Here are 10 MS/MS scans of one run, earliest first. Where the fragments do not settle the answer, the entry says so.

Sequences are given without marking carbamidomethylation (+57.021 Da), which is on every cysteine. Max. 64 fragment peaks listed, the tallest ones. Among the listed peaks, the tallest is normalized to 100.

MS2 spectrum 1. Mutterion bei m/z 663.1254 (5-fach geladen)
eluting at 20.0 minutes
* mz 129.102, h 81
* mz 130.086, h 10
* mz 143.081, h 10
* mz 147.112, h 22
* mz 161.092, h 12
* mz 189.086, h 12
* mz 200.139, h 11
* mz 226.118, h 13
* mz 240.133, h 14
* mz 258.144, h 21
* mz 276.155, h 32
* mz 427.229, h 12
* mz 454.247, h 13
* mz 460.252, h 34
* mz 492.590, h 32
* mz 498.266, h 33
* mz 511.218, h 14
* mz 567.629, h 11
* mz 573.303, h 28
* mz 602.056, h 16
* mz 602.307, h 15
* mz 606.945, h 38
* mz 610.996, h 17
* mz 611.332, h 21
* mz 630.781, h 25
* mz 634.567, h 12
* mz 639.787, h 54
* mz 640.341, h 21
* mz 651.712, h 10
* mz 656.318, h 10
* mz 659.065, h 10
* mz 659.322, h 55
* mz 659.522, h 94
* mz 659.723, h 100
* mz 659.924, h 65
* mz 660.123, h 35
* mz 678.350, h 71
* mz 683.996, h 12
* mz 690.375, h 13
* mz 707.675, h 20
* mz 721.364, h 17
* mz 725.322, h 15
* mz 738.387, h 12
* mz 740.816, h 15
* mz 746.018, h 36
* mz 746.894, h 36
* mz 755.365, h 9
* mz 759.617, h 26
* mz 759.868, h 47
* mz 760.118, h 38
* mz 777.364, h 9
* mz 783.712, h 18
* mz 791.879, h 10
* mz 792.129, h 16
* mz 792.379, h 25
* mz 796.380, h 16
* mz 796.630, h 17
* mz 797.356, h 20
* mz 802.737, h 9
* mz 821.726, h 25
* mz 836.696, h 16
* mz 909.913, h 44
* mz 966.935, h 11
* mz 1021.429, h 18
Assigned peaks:
129.102 y1-H2O
130.086 y1-NH3
147.112 y1
226.118 internal-PQ
258.144 y2-H2O
276.155 y2
427.229 b10^3
460.252 b11^3
498.266 b12^3
511.218 y8^2
573.303 b14^3
606.945 y15^3
610.996 b15^3
611.332 b15^3 M+1
630.781 y10-H2O^2
639.787 y10^2
640.341 b10^2
659.322 p-H2O^5
659.522 p-NH3^5
659.723 p-NH3^5 M+1
659.924 p-NH3^5 M+2
660.123 p-NH3^5 M+3
678.350 b17^3
721.364 b18^3
738.387 b12-NH3^2
740.816 y12^2
746.894 b12^2
777.364 y6
797.356 y13^2
909.913 y15^2
966.935 y16^2
1021.429 y8
Peptide: RRPEEKEPEKVNPQISDEKDEDEKEEK isolated at M+1
Assignment confidence: probable
Also possible: none in contention
Theoretical neutral mass: 3309.5961 Da
Neutral mass: 3310.591 Da (M+1 peak)

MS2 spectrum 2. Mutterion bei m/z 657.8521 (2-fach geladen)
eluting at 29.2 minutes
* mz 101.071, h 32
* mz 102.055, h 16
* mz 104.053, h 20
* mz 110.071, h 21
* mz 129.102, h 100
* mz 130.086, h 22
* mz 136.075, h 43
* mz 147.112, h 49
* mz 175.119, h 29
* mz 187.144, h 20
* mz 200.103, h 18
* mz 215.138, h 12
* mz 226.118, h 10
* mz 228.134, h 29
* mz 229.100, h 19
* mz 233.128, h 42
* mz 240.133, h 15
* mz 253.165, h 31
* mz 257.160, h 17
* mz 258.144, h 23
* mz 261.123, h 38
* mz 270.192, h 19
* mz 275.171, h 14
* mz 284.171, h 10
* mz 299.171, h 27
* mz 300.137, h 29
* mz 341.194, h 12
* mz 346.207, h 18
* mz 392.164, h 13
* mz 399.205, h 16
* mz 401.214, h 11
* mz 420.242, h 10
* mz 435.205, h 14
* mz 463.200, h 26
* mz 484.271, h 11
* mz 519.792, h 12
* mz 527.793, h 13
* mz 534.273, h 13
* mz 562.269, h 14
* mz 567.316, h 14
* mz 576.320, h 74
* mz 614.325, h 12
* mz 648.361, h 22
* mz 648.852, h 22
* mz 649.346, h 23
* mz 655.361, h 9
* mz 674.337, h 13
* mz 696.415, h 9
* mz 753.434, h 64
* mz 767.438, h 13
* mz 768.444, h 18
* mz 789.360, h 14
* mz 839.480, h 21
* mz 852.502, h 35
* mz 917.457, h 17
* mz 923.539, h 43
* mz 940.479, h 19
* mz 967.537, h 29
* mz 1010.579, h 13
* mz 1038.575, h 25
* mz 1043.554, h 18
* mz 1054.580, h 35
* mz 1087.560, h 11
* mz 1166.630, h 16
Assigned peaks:
104.053 immonium M
110.071 immonium H
129.102 y1-H2O
130.086 y1-NH3
136.075 immonium Y
147.112 y1
228.134 internal-LN
229.100 internal-PM
233.128 a2
261.123 b2
284.171 y2
300.137 internal-PMA
341.194 y3
392.164 b3
399.205 internal-PMAV
435.205 a4
463.200 b4
527.793 y10^2
534.273 a5
562.269 b5
576.320 y11^2
648.852 p-H2O^2
696.415 y6
753.434 y7
852.502 y8
923.539 y9
1054.580 y10
Peptide: YPMAVGLNKGHK
Assignment confidence: confident
Also possible: none in contention
Theoretical neutral mass: 1313.6914 Da
Error: -1.4 ppm
Neutral mass: 1313.690 Da

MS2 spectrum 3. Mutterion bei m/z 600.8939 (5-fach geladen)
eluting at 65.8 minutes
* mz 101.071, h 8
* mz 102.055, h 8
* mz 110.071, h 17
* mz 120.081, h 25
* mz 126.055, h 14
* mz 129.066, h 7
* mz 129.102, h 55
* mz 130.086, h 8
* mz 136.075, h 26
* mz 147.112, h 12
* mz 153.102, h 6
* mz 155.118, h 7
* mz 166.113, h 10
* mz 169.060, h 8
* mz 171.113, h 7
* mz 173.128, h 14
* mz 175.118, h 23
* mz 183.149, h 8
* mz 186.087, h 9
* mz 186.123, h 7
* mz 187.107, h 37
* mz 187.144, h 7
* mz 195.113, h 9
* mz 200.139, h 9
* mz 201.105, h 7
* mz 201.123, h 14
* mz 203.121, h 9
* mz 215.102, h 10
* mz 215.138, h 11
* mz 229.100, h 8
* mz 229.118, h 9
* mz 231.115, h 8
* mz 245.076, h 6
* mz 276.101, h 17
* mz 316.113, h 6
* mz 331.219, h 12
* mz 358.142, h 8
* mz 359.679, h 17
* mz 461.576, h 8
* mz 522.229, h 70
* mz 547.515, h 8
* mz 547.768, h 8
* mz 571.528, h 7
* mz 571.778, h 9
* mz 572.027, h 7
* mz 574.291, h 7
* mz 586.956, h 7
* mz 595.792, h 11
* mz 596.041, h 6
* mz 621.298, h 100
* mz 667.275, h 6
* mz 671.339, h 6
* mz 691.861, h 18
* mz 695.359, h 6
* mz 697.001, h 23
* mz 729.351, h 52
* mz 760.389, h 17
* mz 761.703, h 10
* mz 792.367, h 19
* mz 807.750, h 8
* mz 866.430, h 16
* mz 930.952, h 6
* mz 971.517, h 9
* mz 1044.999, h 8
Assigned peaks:
102.055 immonium E
110.071 immonium H
120.081 immonium F
136.075 immonium Y
166.113 y2^2
173.128 internal-IS-CO
175.118 y1
187.107 internal-DV-CO
195.113 internal-PP
201.105 internal-PM-CO
201.123 internal-IS
215.102 internal-DV
229.100 internal-PM
331.219 y2
358.142 internal-PME
359.679 b6^2
461.576 y11^3
522.229 b4
621.298 b5
667.275 internal-PPMEPD
691.861 y11^2
697.001 y17^3
729.351 y18^3
760.389 y12^2
761.703 y19^3
866.430 y14^2
930.952 y15^2
1044.999 y17^2
Peptide: RSYDVPPPPMEPDHPFYSNISKDRR
Assignment confidence: probable
Also possible: none in contention
Theoretical neutral mass: 2999.4348 Da
Error: -0.6 ppm
Neutral mass: 2999.433 Da

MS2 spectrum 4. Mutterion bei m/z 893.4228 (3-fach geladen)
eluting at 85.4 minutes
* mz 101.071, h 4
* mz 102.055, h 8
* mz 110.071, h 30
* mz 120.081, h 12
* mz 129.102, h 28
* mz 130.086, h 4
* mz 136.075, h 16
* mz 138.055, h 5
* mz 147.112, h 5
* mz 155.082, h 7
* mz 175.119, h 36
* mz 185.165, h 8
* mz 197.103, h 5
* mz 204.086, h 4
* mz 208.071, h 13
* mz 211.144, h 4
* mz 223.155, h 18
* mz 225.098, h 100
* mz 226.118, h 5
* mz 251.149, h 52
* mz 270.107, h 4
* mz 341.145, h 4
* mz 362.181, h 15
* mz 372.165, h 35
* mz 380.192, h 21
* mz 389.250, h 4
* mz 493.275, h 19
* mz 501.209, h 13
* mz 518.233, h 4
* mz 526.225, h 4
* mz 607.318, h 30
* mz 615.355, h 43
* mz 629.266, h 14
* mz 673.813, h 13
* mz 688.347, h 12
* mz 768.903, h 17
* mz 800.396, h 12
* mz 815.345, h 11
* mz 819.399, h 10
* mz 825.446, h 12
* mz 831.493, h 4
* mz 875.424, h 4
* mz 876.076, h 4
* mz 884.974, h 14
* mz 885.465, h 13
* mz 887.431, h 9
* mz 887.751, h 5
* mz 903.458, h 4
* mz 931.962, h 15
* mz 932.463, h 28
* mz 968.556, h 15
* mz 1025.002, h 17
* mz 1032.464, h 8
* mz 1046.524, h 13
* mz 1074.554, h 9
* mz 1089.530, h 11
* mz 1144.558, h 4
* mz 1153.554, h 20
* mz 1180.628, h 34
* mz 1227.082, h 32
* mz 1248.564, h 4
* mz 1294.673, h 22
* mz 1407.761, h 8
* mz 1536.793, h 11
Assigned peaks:
101.071 immonium Q
102.055 immonium E
110.071 immonium H
120.081 immonium F
175.119 y1
197.103 a2
225.098 b2
372.165 b3
501.209 b4
615.355 y5
629.266 b5
688.347 y11^2
815.345 b6
903.458 y15^2
931.962 y16^2
932.463 y16^2 M+1
1025.002 y17^2
1153.554 y19^2
1227.082 y20^2
Peptide: SHFEQWGTLTDCVVMRDPNTKR isolated at M+1
Assignment confidence: probable
Also possible: none in contention
Theoretical neutral mass: 2676.2537 Da
Neutral mass: 2677.247 Da (M+1 peak)

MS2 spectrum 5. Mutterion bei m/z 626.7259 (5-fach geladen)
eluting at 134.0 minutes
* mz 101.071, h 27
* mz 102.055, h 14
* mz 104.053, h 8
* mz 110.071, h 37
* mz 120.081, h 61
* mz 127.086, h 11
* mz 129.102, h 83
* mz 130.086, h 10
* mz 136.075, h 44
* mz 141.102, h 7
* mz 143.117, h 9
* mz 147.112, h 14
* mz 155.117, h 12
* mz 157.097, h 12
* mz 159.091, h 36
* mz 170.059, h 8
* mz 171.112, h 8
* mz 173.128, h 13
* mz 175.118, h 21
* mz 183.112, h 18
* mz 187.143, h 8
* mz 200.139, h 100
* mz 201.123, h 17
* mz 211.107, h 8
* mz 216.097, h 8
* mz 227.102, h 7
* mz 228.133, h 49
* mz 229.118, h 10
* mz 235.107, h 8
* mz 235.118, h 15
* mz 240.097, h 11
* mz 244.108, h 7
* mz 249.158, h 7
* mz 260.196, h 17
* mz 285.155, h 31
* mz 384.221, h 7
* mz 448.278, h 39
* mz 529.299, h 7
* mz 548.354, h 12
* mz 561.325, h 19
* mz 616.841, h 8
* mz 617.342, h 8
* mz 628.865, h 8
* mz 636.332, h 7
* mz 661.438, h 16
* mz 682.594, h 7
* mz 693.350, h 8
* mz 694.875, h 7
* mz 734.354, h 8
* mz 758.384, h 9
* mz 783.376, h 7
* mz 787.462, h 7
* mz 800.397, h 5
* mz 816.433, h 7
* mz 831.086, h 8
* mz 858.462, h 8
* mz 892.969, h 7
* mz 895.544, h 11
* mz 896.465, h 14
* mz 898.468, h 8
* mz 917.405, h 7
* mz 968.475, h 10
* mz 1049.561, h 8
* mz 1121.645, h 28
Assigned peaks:
101.071 immonium Q
102.055 immonium E
104.053 immonium M
110.071 immonium H
120.081 immonium F
129.102 internal-GV-CO
136.075 immonium Y
143.117 internal-LG-CO
157.097 internal-GV
159.091 immonium W
171.112 internal-LG
175.118 y1
200.139 a2
211.107 b2-NH3
216.097 internal-QS
227.102 internal-EP
228.133 b2
235.118 internal-PH
244.108 internal-GW
285.155 b3
384.221 b4
448.278 y7^2
548.354 y4
561.325 y9^2
616.841 y10-H2O^2
617.342 y10-H2O^2 M+1
661.438 y5
816.433 y13^2
895.544 y7
1121.645 y9
Peptide: NLGVQQSQGWVHYMIHEPEPHILLFR isolated at M+1
Assignment confidence: probable
Also possible: none in contention
Theoretical neutral mass: 3127.5814 Da
Neutral mass: 3128.593 Da (M+1 peak)

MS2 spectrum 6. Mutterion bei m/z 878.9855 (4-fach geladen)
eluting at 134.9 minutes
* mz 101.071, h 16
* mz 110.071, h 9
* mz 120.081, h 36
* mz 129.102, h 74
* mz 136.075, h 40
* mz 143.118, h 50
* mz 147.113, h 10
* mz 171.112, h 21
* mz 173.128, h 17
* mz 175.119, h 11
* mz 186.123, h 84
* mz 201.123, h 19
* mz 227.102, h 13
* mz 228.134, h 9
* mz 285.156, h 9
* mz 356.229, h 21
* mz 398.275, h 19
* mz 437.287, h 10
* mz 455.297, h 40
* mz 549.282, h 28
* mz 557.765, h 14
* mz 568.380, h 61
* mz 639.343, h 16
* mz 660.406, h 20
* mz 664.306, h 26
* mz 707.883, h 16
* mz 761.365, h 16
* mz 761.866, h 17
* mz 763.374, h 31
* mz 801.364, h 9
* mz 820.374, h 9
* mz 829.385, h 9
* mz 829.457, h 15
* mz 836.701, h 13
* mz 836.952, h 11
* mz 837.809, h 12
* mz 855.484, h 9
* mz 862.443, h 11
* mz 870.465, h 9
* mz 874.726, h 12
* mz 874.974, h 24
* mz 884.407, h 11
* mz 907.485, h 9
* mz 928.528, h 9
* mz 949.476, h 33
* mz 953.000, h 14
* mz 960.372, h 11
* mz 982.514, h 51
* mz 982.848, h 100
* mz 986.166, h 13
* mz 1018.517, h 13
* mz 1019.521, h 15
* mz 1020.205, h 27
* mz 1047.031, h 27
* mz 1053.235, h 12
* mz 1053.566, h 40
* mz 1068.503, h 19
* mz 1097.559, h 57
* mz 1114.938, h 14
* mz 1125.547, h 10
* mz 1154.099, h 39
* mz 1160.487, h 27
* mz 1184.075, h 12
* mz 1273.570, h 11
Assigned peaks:
120.081 immonium F
143.118 a2
171.112 b2
175.119 y1
186.123 internal-GK
227.102 internal-PE
228.134 b3
285.156 internal-LNG
356.229 b4
398.275 internal-GKVI
437.287 b5-H2O
455.297 b5
549.282 y4
568.380 b6
639.343 internal-PELNGK
660.406 b13^2
664.306 y5
763.374 y6
855.484 b25^3
862.443 y7
874.726 p-NH3^4
874.974 p-NH3^4 M+1
949.476 y8
953.000 y17^2
982.514 y27^3
982.848 y27^3 M+1
1018.517 y18^2
1020.205 y28^3
1047.031 y19^2
1053.235 y29^3
1053.566 y29^3 M+1
1097.559 y20^2
1114.938 y31^3
1154.099 y21^2
Peptide: AVGKVIPELNGKLTGMAFRVPTANVSVVDLTCR
Assignment confidence: confident
Also possible: none in contention
Theoretical neutral mass: 3511.9007 Da
Error: +3.5 ppm
Neutral mass: 3511.913 Da

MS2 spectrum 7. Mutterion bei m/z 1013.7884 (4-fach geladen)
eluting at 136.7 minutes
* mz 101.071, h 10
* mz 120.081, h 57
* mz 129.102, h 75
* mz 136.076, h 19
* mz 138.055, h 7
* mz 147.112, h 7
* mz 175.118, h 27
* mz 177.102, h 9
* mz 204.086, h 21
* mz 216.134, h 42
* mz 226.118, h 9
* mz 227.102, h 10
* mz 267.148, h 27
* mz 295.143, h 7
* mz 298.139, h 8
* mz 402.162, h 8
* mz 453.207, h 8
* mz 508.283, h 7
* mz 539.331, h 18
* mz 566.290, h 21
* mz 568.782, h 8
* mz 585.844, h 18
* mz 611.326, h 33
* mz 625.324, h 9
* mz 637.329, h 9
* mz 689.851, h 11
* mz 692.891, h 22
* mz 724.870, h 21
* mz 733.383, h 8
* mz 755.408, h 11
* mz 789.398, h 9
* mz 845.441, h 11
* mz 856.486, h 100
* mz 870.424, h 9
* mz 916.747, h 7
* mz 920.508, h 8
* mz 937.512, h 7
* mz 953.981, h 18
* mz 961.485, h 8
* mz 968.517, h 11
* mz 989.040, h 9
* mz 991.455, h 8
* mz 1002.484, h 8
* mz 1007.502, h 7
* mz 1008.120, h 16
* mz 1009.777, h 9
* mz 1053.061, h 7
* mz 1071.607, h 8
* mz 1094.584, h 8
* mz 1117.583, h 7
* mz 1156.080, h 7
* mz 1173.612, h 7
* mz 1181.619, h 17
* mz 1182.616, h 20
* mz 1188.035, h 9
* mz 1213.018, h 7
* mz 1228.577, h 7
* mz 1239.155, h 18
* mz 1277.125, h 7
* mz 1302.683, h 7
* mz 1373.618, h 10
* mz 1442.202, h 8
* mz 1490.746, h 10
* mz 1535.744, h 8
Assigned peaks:
101.071 immonium Q
175.118 y1
508.283 b4
568.782 b9^2
585.844 y11^2
625.324 b10^2
637.329 b5
692.891 y13^2
724.870 b12^2
845.441 b14^2
856.486 y8
920.508 y17^2
989.040 y18^2
1007.502 b8
1053.061 y19^2
1071.607 y10
1117.583 y20^2
1156.080 b19^2
1181.619 y21^2
1490.746 b25^2
Peptide: KLHEEEIQELQAQIQEQHVQIDVDVSKPDLTAALR isolated at M+1
Assignment confidence: probable
Also possible: none in contention
Theoretical neutral mass: 4050.1022 Da
Neutral mass: 4051.124 Da (M+1 peak)

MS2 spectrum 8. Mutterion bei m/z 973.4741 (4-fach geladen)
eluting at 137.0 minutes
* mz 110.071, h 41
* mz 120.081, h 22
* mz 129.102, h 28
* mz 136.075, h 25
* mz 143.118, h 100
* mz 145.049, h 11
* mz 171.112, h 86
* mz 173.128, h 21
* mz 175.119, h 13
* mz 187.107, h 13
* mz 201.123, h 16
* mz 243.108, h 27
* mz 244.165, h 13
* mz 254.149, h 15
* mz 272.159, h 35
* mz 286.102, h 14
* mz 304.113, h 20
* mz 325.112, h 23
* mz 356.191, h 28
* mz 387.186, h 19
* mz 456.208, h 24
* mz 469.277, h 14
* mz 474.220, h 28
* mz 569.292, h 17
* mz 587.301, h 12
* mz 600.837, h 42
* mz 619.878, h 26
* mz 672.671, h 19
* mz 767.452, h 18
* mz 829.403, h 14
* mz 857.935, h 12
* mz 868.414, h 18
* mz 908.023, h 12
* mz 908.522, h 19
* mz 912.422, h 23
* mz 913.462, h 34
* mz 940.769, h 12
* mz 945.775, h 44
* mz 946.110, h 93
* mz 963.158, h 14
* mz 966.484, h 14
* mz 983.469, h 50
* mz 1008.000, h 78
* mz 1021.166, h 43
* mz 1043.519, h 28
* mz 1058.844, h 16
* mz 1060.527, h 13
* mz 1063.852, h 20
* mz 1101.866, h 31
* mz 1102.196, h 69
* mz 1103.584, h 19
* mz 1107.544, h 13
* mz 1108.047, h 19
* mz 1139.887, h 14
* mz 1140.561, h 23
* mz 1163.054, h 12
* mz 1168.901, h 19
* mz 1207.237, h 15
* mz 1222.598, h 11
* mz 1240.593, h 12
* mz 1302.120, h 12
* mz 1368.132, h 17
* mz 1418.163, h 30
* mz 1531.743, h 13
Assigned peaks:
143.118 a2
171.112 b2
173.128 internal-VT-CO
175.119 y1
201.123 internal-VT
243.108 internal-NQ
244.165 a3
254.149 b3-H2O
272.159 b3
286.102 internal-TDS-H2O
304.113 internal-TDS
356.191 internal-INQ
387.186 b4
456.208 b5-H2O
469.277 internal-INQL
474.220 b5
569.292 b6-H2O
587.301 b6
600.837 y10^2
829.403 b8
857.935 y14-H2O^2
912.422 y23^3
946.110 y24^3
1008.000 y17^2
1043.519 y18^2
1102.196 y28^3
1107.544 y19^2
1108.047 y19^2 M+1
1139.887 y29^3
1163.054 y20-H2O^2
1168.901 y30^3
1207.237 y31^3
1222.598 y21^2
1368.132 y23^2
1531.743 y26^2
Peptide: AVTDSINQLITMCTQ[Deamidated]QAPGQKECDNALRELETVR
Assignment confidence: possible
Also possible: AVTDSINQLITMCTQQ[Deamidated]APGQKECDNALRELETVR (unlikely); AVTDSINQLITMCTQQAPGQKECDNALRELETVR isolated at M+1 (unlikely)
Neutral mass: 3889.867 Da

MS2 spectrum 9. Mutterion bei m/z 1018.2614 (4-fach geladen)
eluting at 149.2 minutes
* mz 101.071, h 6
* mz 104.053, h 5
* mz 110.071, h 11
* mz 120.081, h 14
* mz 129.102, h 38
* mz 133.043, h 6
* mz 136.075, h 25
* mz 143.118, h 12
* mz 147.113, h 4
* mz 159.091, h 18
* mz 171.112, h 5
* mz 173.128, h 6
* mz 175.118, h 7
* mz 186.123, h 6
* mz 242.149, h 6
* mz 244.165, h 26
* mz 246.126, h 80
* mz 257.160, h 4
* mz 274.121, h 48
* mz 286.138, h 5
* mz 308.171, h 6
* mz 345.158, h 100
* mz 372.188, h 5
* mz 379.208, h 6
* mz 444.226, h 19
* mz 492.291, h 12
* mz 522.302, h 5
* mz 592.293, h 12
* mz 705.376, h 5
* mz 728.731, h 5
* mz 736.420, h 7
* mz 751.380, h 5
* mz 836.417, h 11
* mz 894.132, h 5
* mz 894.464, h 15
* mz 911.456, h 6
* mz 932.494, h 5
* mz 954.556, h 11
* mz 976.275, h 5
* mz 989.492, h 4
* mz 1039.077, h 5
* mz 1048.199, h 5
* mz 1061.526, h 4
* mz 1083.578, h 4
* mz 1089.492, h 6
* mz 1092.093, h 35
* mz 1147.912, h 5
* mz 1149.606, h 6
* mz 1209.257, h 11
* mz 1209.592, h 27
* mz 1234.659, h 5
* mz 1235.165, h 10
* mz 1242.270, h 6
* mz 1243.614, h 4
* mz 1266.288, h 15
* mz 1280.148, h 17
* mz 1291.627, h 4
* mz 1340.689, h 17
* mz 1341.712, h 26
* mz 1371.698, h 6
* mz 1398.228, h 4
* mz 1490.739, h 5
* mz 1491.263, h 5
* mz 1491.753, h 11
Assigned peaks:
101.071 immonium Q
110.071 immonium H
120.081 immonium F
129.102 y1-H2O
133.043 a1
143.118 internal-AV-CO
147.113 y1
159.091 immonium W
171.112 internal-AV
242.149 internal-LQ
244.165 y2
246.126 a2
274.121 b2
286.138 internal-VGE
345.158 b3
379.208 internal-LQH
444.226 b4
736.420 y13^2
894.132 y24^3
894.464 y24^3 M+1
1083.578 y10
1089.492 b11
1092.093 y19^2
1149.606 y20^2
1209.257 y33^3
1209.592 y33^3 M+1
1234.659 y22^2
1235.165 y22^2 M+1
1242.270 y34^3
1340.689 y24^2
1490.739 y26^2
Peptide: CIAVGESDGSIWNPDGIDPKELEDFKLQHGSILGFPK isolated at M+1
Assignment confidence: likely
Also possible: CIAVGESDGSIWN[Deamidated]PDGIDPKELEDFKLQHGSILGFPK (unlikely)
Either deamidation, or the instrument picked a heavier isotope.
Neutral mass: 4069.016 Da (M+1 peak)

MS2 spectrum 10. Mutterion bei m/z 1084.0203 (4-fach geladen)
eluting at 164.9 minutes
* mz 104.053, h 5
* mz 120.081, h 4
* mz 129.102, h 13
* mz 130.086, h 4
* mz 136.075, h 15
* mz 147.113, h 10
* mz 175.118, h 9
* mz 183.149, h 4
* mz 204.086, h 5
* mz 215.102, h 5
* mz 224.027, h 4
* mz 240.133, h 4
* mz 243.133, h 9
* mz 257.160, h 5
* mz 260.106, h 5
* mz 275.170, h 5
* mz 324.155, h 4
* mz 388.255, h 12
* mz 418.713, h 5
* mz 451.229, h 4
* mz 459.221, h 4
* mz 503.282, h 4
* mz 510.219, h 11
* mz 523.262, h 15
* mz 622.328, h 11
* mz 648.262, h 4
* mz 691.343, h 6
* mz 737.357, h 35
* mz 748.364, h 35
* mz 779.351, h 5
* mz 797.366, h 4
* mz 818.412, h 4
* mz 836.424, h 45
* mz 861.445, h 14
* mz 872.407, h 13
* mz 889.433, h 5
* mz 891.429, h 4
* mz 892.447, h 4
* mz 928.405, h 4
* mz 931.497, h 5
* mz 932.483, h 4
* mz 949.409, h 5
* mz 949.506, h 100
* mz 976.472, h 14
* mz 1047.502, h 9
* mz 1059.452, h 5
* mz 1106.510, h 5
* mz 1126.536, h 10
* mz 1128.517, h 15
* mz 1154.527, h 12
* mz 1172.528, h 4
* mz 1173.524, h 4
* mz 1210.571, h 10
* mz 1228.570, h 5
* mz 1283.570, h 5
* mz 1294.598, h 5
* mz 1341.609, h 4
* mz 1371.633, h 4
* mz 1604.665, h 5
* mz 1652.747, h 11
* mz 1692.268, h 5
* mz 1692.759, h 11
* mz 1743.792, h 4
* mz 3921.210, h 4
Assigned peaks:
104.053 immonium M
129.102 y1-H2O
130.086 y1-NH3
136.075 immonium Y
147.113 y1
215.102 internal-VD
257.160 y2-H2O
275.170 y2
324.155 internal-PPE
388.255 y3
418.713 b8^2
459.221 internal-SDQK
503.282 y4
510.219 internal-PPEAD
523.262 b5
622.328 b6
691.343 y6
737.357 b7
748.364 y7
818.412 b8-H2O
836.424 b8
861.445 y8
931.497 b9-H2O
932.483 b9-NH3
949.506 b9
976.472 y9
1047.502 y10
1106.510 y20^2
1128.517 y31^3
1154.527 y21-NH3^2
1210.571 y11
1228.570 y22^2
1341.609 y12
1652.747 y15
1692.268 y31^2
1692.759 y31^2 M+1
Peptide: HSNALVDVLPPEADSSIMMLTSDQKPDVMYADIGGMDIQK isolated at M+1
Assignment confidence: probable
Also possible: none in contention
Theoretical neutral mass: 4331.0470 Da
Neutral mass: 4332.052 Da (M+1 peak)

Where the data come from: The biological source of the sample is Homo sapiens. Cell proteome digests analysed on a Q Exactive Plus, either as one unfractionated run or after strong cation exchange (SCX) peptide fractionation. Peptides were generated by digestion with trypsin. Fragment ions were generated by HCD.